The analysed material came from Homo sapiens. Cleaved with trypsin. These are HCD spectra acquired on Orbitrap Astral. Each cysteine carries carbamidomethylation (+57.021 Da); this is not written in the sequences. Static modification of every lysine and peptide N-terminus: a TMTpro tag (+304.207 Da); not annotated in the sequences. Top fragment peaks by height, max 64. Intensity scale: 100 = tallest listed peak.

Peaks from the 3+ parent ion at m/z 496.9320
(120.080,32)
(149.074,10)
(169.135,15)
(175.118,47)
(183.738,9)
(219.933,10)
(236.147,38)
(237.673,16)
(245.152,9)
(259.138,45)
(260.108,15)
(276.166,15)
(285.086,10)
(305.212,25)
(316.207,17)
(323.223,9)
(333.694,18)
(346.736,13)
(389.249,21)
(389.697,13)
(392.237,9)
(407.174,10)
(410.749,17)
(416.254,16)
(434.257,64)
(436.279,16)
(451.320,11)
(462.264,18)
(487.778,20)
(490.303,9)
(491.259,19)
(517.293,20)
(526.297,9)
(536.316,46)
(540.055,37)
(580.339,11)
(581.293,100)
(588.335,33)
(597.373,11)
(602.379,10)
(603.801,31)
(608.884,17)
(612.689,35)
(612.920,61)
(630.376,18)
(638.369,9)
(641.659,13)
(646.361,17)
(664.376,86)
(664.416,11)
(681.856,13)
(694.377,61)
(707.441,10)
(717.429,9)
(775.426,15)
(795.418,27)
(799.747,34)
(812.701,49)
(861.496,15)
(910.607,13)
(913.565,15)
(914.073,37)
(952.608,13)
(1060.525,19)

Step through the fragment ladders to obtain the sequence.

Precursor m/z 496.9320 at 3+ works out to 1487.774 Da neutral mass.

y-ion ladder, read starting at the C-terminus, from H2O plus a proton (19.018):
y1 175.118: +156.100 = R
y2 276.166: +101.048 = T
y3 389.249: +113.083 = L/I
y4 536.316: +147.067 = F
y5 664.376: +128.060 = Q
y6 795.418: +131.042 = M
Delta mass, final y ion to intact peptide (MH+): 693.36 = an unassigned stretch

With a proton (1.007) as the starting point, the b ladder from the N-terminus reads:
b1 434.257: +433.250 = E with the terminal +304.21
b2 581.293: +147.036 = M(+15.99)
b3 694.377: +113.084 = L/I

Calculated mass 1487.780 Da; matched peptide EM[Oxidation]IMQFITR. The ladders do not distinguish L from I.

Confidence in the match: 0.99
Fragment annotation:
* 175.118 = y1+
* 276.166 = y2+
* 389.249 = y3+
* 536.316 = y4+
* 664.376 = y5+
* 795.418 = y6+
* 434.257 = b1+
* 581.293 = b2+
* 694.377 = b3+
* 259.138 = y2-NH3+
* 646.361 = y5-H2O+
* 389.697 = y6-NH3++
* 517.293 = b2-CH4SO+
* 630.376 = b3-CH4SO+
* 491.259 = precursor-NH3+++
* 407.174 = MQF internal
* 120.080 = immonium F
* 305.212 = intact tag